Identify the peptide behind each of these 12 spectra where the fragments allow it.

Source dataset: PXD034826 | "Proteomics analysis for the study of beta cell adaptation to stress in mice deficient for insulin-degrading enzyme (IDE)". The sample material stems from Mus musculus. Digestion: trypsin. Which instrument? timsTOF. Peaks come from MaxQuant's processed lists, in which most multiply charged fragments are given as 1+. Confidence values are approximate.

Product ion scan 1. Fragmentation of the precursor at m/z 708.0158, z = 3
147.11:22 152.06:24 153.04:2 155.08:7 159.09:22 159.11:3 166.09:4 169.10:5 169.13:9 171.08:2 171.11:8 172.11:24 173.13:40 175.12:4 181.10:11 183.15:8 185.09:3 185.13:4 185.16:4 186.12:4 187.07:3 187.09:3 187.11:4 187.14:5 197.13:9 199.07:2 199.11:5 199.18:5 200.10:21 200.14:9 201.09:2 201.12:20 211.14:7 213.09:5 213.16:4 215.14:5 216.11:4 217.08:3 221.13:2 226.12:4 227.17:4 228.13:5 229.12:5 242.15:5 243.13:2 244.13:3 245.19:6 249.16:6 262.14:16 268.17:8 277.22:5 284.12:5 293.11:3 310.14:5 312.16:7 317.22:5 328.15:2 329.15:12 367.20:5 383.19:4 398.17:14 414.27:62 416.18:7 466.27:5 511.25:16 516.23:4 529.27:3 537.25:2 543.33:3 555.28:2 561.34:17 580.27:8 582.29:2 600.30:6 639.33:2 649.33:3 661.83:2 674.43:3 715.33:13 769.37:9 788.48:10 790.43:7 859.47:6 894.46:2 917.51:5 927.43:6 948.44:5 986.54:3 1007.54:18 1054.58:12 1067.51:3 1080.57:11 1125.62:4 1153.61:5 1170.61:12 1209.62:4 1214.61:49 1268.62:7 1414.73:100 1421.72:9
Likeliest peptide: [Carbamidomethyl]-AAESLADPTEYENLFPGLK [leaning]
Measured neutral mass: 2121.026 Da
Fragment matches: [(147.11, "y1"), (159.11, "y3++"), (172.11, "a2"), (200.10, "b2"), (268.17, "PGL internal"), (284.12, "ADP internal"), (310.14, "PTE-H2O internal"), (317.22, "y3"), (328.15, "PTE internal"), (329.15, "b3"), (398.17, "b4-H2O"), (414.27, "y4"), (416.18, "b4"), (511.25, "b5-H2O"), (529.27, "b5"), (561.34, "y5"), (582.29, "b6-H2O"), (600.30, "b6"), (674.43, "y6"), (715.33, "b7"), (917.51, "y8"), (1080.57, "y9"), (1209.62, "y10")]

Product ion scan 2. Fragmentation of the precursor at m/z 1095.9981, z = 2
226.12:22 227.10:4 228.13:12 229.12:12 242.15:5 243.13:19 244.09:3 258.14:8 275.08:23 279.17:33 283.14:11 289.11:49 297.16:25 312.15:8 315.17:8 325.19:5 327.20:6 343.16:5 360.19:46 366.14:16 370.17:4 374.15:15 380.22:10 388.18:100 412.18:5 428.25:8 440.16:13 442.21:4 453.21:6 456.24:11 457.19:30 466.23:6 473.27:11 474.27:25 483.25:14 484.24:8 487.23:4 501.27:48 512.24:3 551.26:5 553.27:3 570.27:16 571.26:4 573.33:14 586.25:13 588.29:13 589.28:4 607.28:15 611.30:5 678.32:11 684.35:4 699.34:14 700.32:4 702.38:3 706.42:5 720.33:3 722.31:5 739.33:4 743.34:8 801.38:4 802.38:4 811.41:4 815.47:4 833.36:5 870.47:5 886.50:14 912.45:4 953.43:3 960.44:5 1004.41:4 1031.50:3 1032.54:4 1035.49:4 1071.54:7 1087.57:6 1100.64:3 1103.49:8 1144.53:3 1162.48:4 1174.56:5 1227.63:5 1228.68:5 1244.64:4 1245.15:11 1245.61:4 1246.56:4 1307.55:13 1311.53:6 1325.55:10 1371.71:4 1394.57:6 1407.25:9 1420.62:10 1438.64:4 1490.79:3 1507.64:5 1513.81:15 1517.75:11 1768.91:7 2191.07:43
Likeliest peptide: SSNVLSEDQDSYLC[Carbamidomethyl]NVTLF [confident]
Precursor mass error: +1.4 ppm
Measured neutral mass: 2189.982 Da
Cleavage: one end was not made by the enzyme
Fragment matches: [(279.17, "y2"), (289.11, "b3"), (297.16, "NVT-H2O internal"), (315.17, "NVT internal"), (327.20, "NVL internal"), (360.19, "a4"), (370.17, "b4-H2O"), (374.15, "C[Carbamidomethyl]NV internal"), (380.22, "y3"), (388.18, "b4"), (428.25, "NVTL internal"), (473.27, "a5"), (483.25, "b5-H2O"), (484.24, "b5-NH3"), (487.23, "LC[Carbamidomethyl]NV internal"), (501.27, "b5"), (588.29, "b6"), (699.34, "b7-H2O"), (700.32, "b7-NH3"), (960.44, "b9"), (1162.48, "b11"), (1307.55, "b12-H2O"), (1325.55, "b12"), (1420.62, "b13-H2O"), (1438.64, "b13")]

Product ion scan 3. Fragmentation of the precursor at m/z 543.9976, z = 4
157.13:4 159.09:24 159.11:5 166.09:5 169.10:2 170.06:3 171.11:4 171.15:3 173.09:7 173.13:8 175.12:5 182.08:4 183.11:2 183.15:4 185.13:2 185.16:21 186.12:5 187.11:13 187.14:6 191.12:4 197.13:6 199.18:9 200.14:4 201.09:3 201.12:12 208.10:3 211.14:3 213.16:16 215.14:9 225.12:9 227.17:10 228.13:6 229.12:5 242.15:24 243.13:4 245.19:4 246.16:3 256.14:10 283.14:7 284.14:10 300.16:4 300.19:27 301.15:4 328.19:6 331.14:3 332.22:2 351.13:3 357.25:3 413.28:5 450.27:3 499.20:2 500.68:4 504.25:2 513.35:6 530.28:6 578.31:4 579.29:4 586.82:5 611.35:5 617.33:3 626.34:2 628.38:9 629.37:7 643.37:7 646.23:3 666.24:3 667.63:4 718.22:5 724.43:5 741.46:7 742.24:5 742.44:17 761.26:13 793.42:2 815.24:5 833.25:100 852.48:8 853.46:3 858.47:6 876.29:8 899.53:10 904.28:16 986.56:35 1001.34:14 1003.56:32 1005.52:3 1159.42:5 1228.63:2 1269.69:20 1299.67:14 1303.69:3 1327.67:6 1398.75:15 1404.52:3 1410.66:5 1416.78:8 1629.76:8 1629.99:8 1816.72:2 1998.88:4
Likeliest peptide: LGC[Carbamidomethyl]FSDDAPWSGTLDRPLK with a calcium ion in place of two protons (+37.947 Da) (unlocalised) [fairly confident]
Measured neutral mass: 2171.961 Da
Fragment matches: [(159.09, "immonium W"), (171.11, "b2"), (331.14, "b3"), (357.25, "y3"), (450.27, "y8++"), (513.35, "y4"), (578.31, "y10-NH3++"), (586.82, "y10++"), (611.35, "y5-NH3"), (626.34, "y11-H2O++"), (628.38, "y5"), (718.22, "b6"), (724.43, "y6-NH3"), (741.46, "y6"), (815.24, "b7-H2O"), (833.25, "b7"), (876.29, "a8"), (899.53, "y8"), (904.28, "b8"), (986.56, "y9"), (1001.34, "b9"), (1269.69, "y11"), (1816.72, "b16")]

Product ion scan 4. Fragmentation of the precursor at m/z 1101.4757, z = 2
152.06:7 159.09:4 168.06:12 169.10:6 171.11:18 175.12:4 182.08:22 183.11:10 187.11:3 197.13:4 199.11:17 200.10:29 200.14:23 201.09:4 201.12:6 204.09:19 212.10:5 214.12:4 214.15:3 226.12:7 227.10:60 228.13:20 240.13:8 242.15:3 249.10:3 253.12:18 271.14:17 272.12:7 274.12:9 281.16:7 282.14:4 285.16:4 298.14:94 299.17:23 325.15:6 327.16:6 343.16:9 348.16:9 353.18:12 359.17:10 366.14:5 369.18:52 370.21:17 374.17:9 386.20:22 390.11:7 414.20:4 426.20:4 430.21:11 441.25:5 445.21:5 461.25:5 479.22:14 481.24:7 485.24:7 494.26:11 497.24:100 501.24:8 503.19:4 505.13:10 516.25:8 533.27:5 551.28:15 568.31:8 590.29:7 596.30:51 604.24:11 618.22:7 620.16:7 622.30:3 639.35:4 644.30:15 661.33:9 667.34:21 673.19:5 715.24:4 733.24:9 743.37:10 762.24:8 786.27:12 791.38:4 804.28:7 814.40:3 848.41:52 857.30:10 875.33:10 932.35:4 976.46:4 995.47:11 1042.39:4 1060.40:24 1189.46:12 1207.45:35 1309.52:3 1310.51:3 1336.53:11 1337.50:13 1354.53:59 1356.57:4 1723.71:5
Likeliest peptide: LC[Carbamidomethyl]GGDDDAAGQFFPEAAQVAY [confident]
Precursor mass error: -0.1 ppm
Measured neutral mass: 2200.937 Da
Cleavage: one end was not made by the enzyme
Fragment matches: [(182.08, "y1"), (200.10, "AAG internal"), (253.12, "y2"), (271.14, "AAQ internal"), (272.12, "EAA internal"), (274.12, "b2"), (298.14, "PEA internal"), (299.17, "AQV internal"), (369.18, "PEAA internal"), (374.17, "FPE internal"), (390.11, "C[Carbamidomethyl]GGD internal"), (445.21, "FPEA internal"), (497.24, "PEAAQ internal"), (503.19, "b5"), (551.28, "y5"), (596.30, "PEAAQV internal"), (618.22, "b6"), (715.24, "b7-H2O"), (733.24, "b7"), (786.27, "b8-H2O"), (804.28, "b8"), (848.41, "y8"), (857.30, "b9-H2O"), (875.33, "b9"), (932.35, "b10"), (995.47, "y9"), (1042.39, "b11-H2O"), (1060.40, "b11"), (1189.46, "b12-H2O"), (1207.45, "b12"), (1336.53, "b13-H2O"), (1337.50, "b13-NH3"), (1354.53, "b13")]

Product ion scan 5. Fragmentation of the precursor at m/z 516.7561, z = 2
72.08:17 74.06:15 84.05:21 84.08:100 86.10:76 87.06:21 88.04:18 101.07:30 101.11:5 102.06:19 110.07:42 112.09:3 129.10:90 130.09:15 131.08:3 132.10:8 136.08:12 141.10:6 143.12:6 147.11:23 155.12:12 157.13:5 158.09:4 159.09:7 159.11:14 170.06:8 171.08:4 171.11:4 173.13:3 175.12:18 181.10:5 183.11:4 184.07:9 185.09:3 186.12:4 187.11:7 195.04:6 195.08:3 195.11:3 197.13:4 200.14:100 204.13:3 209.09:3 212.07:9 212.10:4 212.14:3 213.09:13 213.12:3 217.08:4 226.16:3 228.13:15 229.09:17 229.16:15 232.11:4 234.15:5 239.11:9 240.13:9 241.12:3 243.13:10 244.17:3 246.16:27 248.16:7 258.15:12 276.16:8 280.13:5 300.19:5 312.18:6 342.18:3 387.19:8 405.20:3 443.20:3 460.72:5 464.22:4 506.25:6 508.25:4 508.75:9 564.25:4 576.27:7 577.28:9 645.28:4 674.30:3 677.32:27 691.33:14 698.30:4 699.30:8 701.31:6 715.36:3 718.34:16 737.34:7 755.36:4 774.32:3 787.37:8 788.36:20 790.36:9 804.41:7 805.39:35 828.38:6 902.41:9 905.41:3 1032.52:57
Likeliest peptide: NNLNATEEK [fairly confident]
Precursor mass error: +9.0 ppm
Measured neutral mass: 1031.498 Da
Cleavage: one end was not made by the enzyme
Fragment matches: [(74.06, "immonium T"), (84.05, "immonium E-H2O"), (84.08, "immonium K-NH3"), (86.10, "immonium L/I"), (87.06, "a1"), (101.11, "immonium K"), (102.06, "immonium E"), (129.10, "y1-H2O"), (130.09, "y1-NH3"), (147.11, "y1"), (212.07, "b2-NH3"), (229.09, "b2"), (258.15, "y2-H2O"), (276.16, "y2"), (342.18, "b3"), (387.19, "y3-H2O"), (405.20, "y3"), (506.25, "y4"), (577.28, "y5"), (674.30, "y6-NH3"), (691.33, "y6"), (804.41, "y7")]

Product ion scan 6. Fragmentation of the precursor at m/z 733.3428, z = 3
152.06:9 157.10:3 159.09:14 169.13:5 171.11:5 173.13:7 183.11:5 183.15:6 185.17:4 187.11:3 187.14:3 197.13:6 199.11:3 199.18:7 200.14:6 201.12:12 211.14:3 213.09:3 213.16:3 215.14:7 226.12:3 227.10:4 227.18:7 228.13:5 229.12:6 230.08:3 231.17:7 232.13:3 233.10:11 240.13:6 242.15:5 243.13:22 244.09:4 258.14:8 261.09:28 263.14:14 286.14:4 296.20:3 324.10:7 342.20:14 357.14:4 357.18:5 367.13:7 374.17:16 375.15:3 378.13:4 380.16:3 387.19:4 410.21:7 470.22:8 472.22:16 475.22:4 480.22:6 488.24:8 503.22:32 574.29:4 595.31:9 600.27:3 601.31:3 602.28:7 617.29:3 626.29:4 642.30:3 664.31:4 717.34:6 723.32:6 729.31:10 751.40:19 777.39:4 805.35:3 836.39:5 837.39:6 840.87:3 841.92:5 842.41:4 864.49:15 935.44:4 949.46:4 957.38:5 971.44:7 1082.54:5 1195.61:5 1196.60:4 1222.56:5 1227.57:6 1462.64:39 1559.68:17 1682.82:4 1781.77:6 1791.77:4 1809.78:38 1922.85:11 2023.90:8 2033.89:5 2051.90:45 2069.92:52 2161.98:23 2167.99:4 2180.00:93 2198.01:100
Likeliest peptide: RAEDQELESLSAIEAELEK with a calcium ion in place of two protons (+37.947 Da) (unlocalised) [fairly confident]
Measured neutral mass: 2197.007 Da
Fragment matches: [(258.14, "y2-H2O"), (472.22, "b4"), (595.31, "y11++"), (600.27, "b5"), (729.31, "b6"), (805.35, "b14++"), (840.87, "b15++"), (842.41, "b7"), (1462.64, "b13-H2O"), (1791.77, "b16-H2O"), (1809.78, "b16"), (1922.85, "b17"), (2023.90, "y18-H2O"), (2033.89, "b18-H2O"), (2051.90, "b18"), (2198.01, "precursor")]

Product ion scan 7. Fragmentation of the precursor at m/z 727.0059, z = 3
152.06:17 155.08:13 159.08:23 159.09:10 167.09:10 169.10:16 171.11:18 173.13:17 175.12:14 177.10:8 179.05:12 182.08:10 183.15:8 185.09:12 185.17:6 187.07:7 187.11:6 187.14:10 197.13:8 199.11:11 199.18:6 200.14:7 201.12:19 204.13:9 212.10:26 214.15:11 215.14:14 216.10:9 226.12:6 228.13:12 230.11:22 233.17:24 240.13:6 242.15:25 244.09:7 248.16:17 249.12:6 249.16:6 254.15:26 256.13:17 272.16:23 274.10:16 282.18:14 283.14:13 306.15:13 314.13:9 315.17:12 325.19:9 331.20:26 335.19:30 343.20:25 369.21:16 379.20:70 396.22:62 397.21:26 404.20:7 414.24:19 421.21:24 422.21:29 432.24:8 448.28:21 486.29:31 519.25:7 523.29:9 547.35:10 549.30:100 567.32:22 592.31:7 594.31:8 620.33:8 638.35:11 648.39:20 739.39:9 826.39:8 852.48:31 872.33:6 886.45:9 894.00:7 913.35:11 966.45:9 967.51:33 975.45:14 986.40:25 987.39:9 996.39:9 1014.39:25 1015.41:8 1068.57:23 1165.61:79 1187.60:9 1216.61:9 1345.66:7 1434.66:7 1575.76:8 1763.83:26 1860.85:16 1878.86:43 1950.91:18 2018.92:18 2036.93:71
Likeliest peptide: AASADSTTEGTPTDGFTVLSTK plus a sodium ion in place of a proton (+21.982 Da), site not determined [fairly confident]
Measured neutral mass: 2177.996 Da
Fragment matches: [(159.09, "y3-H2O++"), (212.10, "b3-H2O"), (230.11, "b3"), (248.16, "y2"), (256.13, "GTP internal"), (274.10, "SAD internal"), (283.14, "b4-H2O"), (306.15, "GFT internal"), (314.13, "PTD internal"), (335.19, "y3"), (448.28, "y4"), (547.35, "y5"), (648.39, "y6"), (852.48, "y8"), (913.35, "b10"), (966.45, "y19-H2O++"), (967.51, "y9"), (975.45, "y19++"), (986.40, "a11"), (996.39, "b11-H2O"), (1014.39, "b11"), (1068.57, "y10"), (1165.61, "y11"), (1575.76, "y15"), (1763.83, "y17"), (1860.85, "y18-H2O"), (1878.86, "y18"), (2018.92, "y20-H2O"), (2036.93, "y20")]

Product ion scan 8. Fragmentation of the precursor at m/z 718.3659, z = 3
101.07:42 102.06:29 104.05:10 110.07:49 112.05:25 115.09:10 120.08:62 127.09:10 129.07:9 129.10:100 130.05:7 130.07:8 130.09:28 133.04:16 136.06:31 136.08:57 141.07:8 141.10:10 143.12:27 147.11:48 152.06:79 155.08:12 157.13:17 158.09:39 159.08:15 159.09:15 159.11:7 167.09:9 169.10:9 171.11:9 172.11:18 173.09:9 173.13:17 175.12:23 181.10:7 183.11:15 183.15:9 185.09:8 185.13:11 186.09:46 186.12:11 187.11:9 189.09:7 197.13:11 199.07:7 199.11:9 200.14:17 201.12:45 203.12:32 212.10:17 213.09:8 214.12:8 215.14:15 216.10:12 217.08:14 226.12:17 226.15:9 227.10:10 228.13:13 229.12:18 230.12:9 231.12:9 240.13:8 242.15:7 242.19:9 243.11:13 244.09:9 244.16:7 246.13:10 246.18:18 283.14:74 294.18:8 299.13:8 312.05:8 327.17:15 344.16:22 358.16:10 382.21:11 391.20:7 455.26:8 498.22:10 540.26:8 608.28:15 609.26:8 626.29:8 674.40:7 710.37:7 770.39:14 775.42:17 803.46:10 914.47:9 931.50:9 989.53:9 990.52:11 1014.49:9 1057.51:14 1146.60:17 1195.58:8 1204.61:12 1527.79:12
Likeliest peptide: [Carbamidomethyl]-GAGTPGQPGQVSQQELDTVVK [leaning]
Measured neutral mass: 2152.076 Da
Fragment matches: [(101.07, "immonium Q"), (102.06, "immonium E"), (129.10, "y1-H2O"), (130.09, "y1-NH3"), (147.11, "y1"), (158.09, "a2"), (173.13, "y3++"), (186.09, "b2"), (212.10, "AGT-H2O internal"), (215.14, "y4-NH3++"), (230.12, "AGT internal"), (243.11, "b3"), (246.18, "y2"), (283.14, "PGQ internal"), (327.17, "AGTP internal"), (344.16, "b4"), (358.16, "ELD internal"), (382.21, "PGQV internal"), (498.22, "b6"), (608.28, "b7-H2O"), (609.26, "b7-NH3"), (626.29, "b7"), (674.40, "y6"), (803.46, "y7"), (914.47, "y8-NH3"), (931.50, "y8"), (1146.60, "y10"), (1527.79, "y14")]

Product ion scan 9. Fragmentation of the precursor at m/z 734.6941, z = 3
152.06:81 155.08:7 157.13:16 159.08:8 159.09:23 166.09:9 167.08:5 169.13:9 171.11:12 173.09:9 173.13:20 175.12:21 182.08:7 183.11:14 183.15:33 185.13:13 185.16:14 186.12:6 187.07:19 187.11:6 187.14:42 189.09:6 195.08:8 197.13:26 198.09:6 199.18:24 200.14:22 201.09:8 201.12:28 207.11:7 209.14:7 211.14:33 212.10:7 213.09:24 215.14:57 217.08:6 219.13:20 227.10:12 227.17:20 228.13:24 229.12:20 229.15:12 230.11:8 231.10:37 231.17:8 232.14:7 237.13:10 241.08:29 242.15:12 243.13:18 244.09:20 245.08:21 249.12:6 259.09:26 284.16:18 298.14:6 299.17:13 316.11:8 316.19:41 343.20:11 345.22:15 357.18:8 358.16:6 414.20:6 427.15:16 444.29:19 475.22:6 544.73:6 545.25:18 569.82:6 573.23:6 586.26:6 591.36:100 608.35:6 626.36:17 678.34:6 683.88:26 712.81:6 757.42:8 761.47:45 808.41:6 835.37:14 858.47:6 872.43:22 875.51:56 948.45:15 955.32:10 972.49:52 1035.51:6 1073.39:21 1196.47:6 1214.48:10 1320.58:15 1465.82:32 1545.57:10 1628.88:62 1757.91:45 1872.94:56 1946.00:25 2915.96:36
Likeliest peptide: no reliable match
Measured neutral mass: 2201.060 Da

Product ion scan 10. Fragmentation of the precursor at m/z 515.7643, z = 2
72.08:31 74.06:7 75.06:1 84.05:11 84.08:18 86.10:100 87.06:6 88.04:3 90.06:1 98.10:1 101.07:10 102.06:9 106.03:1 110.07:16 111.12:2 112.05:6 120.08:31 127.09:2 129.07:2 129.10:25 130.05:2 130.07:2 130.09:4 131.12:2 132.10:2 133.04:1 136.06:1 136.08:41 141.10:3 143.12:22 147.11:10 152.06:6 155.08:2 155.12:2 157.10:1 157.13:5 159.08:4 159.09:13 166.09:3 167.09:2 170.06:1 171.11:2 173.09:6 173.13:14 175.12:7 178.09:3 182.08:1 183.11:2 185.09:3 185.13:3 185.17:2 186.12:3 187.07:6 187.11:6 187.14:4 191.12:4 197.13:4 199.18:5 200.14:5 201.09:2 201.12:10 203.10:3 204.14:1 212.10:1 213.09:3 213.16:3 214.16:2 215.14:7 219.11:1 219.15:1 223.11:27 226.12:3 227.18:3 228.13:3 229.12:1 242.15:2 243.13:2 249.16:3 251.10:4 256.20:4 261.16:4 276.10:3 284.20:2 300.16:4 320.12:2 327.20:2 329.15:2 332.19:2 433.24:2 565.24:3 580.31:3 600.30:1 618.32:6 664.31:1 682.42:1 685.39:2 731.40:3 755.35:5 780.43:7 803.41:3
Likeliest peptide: SYSLFTANK [fairly confident]
Precursor mass error: +0.9 ppm
Measured neutral mass: 1029.514 Da
Cleavage: one end was not made by the enzyme
Fragment matches: [(74.06, "immonium T"), (84.08, "immonium K-NH3"), (86.10, "immonium L/I"), (87.06, "immonium N"), (120.08, "immonium F"), (129.10, "y1-H2O"), (130.09, "y1-NH3"), (136.08, "immonium Y"), (147.11, "y1"), (223.11, "a2"), (251.10, "b2"), (261.16, "y2"), (320.12, "b3-H2O"), (332.19, "y3"), (433.24, "y4"), (580.31, "y5"), (780.43, "y7")]

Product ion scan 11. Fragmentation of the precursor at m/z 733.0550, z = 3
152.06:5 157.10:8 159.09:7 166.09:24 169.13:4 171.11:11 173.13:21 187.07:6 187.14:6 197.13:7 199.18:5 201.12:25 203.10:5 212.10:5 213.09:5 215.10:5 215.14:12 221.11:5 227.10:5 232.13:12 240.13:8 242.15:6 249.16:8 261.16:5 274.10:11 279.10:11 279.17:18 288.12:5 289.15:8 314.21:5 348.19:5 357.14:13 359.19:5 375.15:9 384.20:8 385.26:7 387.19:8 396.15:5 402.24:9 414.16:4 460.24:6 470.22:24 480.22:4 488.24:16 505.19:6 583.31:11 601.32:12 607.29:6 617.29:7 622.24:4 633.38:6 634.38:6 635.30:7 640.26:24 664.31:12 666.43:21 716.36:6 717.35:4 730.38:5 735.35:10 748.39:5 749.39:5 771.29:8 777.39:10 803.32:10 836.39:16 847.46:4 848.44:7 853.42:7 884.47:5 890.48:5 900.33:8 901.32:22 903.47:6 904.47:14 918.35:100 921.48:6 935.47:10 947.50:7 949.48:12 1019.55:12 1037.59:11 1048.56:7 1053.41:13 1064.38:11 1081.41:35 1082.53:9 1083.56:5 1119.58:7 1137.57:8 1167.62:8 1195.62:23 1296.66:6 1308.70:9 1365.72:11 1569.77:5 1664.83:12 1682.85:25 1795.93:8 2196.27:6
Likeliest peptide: ISGETIFVTAPHEATAGIIGVN [confident]
Precursor mass error: +0.2 ppm
Measured neutral mass: 2196.143 Da
Cleavage: one end was not made by the enzyme
Fragment matches: [(173.13, "a2"), (201.12, "b2"), (215.10, "y2-NH3"), (232.13, "y2"), (240.13, "b3-H2O"), (242.15, "AGI internal"), (274.10, "SGE internal"), (288.12, "GET internal"), (289.15, "y3"), (348.19, "FVT internal"), (359.19, "a4"), (375.15, "SGET internal"), (387.19, "b4"), (402.24, "y4"), (460.24, "a5"), (470.22, "b5-H2O"), (488.24, "b5"), (583.31, "b6-H2O"), (601.32, "b6"), (607.29, "PHEATA internal"), (730.38, "b7-H2O"), (748.39, "b7"), (847.46, "b8"), (1019.55, "b10"), (1664.83, "b17-H2O"), (1682.85, "b17"), (1795.93, "b18")]

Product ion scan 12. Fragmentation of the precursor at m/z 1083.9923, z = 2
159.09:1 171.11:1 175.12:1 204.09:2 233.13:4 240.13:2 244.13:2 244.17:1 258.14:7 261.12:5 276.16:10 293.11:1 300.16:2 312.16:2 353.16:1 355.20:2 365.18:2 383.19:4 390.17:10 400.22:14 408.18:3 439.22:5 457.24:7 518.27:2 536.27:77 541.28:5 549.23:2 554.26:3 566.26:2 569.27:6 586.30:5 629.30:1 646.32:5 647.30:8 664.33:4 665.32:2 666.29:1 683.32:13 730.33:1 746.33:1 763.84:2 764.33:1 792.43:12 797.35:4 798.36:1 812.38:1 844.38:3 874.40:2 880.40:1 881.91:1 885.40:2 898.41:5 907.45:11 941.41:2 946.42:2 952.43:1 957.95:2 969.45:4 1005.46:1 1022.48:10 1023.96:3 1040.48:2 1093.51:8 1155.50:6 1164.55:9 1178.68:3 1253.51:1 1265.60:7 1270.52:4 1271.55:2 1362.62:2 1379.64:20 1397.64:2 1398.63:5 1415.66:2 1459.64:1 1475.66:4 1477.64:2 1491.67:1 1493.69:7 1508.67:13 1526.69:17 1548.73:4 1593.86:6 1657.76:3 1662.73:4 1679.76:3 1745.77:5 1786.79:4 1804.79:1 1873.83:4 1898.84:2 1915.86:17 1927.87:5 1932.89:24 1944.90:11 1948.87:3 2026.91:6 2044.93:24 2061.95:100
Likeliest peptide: LGEM[Carbamidomethyl]WNNTAADDKQPYEK [leaning] or [Carbamidomethyl]-LGEMWNNTAADDKQPYEK [doubtful]
Same sequence; the site is what is uncertain.
Measured neutral mass: 2165.970 Da
Fragment matches (best match): [(159.09, "immonium W"), (171.11, "b2"), (244.13, "TAA internal"), (258.14, "y2-H2O"), (276.16, "y2"), (300.16, "b3"), (390.17, "PYE internal"), (439.22, "y3"), (536.27, "y4"), (646.32, "y5-H2O"), (647.30, "y5-NH3"), (664.33, "y5"), (792.43, "y6"), (907.45, "y7"), (946.42, "b16++"), (1005.46, "y8-NH3"), (1022.48, "y8"), (1093.51, "y9"), (1164.55, "y10"), (1265.60, "y11"), (1362.62, "y12-NH3"), (1379.64, "y12"), (1493.69, "y13"), (1662.73, "y14-NH3"), (1679.76, "y14")]